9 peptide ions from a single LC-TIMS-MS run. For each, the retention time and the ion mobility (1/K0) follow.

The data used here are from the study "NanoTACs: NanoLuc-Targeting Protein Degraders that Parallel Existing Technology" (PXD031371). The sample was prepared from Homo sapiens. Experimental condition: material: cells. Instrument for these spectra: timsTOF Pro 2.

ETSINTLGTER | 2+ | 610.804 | 45.6 min | 0.873
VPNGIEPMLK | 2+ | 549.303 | 63.5 min | 0.835
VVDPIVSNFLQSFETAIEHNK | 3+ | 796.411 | 114.3 min | 0.979
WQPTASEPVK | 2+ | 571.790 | 47.9 min | 0.847
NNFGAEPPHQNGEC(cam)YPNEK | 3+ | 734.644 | 45.9 min | 0.863
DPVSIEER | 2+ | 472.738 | 43.0 min | 0.804
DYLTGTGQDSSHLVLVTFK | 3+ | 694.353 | 92.2 min | 0.934
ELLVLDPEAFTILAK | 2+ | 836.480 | 111.9 min | 1.073
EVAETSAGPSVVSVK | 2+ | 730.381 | 53.2 min | 0.962